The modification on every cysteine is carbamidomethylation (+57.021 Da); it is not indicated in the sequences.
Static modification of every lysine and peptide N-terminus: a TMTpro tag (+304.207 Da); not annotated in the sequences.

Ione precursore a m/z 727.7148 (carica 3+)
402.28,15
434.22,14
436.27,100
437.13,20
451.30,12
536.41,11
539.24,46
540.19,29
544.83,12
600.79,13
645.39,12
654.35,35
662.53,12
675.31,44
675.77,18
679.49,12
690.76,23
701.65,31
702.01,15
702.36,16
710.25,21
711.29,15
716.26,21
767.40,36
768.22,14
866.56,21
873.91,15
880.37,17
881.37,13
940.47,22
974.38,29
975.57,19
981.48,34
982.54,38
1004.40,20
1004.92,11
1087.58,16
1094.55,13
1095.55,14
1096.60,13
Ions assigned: 402.28 y3; 436.27 b1; 437.13 b1+i; 539.24 y4; 600.79 b9(2+); 654.35 y5; 767.40 y6; 768.22 y6+i; 866.56 y7; 873.91 y16(2+); 940.47 b15(2+); 974.38 b7; 975.57 b7+i; 981.48 y8; 1087.58 b8; 1094.55 y9
Sequence: MPGPDGDLLDVLDHVQR
Reliability: secure, 99%
Alternatives: none close
Chemical formula: C88[13C]7H154N24[15N]2O30S
Precursor mass error: +0.2 ppm
Cleavages seen: 10 of 16
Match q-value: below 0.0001
Protein match: Putative membrane protein (KY5_5094c, A0A291QES8)
Protein's organism: Streptomyces formicae
Observed mass: 2180.123 Da
Residues whose order the peaks leave open: P2-D7, Q16-R17

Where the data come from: The sample analysed here came from Streptomyces formicae. Sample conditions: material: whole-cell biomass; medium: SFM agar; time: 5 days growth. The digest was prepared with trypsin. Instrument and fragmentation method: Orbitrap Eclipse, CID. Low-resolution MS/MS; allow 0.5 m/z on fragment masses.